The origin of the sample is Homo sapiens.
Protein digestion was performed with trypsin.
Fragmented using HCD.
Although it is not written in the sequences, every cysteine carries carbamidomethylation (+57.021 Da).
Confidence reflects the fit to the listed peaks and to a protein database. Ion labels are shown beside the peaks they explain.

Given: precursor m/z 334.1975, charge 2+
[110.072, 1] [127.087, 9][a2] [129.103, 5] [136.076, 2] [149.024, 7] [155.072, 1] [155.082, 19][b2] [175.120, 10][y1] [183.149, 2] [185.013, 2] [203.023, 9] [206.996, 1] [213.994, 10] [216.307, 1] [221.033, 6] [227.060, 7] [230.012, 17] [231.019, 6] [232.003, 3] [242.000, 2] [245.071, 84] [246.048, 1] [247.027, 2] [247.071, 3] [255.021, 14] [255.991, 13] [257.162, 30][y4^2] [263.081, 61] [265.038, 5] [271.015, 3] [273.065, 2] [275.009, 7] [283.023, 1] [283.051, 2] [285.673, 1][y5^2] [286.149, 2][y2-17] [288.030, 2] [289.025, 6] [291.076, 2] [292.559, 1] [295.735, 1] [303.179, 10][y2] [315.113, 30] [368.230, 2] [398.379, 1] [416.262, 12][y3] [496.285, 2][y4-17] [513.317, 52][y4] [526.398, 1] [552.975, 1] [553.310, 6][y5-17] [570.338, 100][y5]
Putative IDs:
  PGPLQR (prob. 99%)
Molecular formula: C29H50N10O8
Intensity explained: 43%
Bonds covered: 5 of 5